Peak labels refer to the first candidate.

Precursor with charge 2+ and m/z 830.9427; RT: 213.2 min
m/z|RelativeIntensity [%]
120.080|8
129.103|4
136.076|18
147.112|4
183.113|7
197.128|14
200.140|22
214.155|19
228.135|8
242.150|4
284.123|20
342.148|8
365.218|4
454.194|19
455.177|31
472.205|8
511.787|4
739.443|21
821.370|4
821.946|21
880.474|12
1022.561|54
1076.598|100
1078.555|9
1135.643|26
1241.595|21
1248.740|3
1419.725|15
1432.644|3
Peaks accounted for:
147.112,y1+ +K
880.474,y8+
1076.598,y10+ +PV
1419.725,y13+ +DDL
242.150,b2+ +QL
472.205,b4+ +DD
129.103,y1-H2O+
454.194,b4-H2O+
455.177,b4-NH3+
214.155,a2+
821.946,precursor-H2O++
197.128,internal PV
136.076,immonium Y
Rank 1: QLDDLPVSLAALYDK 90%
Chemical formula: C75H121N17O25; Precursor error: -0.7 ppm; Explained intensity: 55%; Bond coverage: 5 of 14; Measured neutral mass: 1659.871 Da

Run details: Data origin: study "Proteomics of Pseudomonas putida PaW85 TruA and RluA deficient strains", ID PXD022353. Sample: Pseudomonas putida KT2440. Proteolysis was carried out with trypsin. Measurements were performed with LTQ Orbitrap XL as the instrument.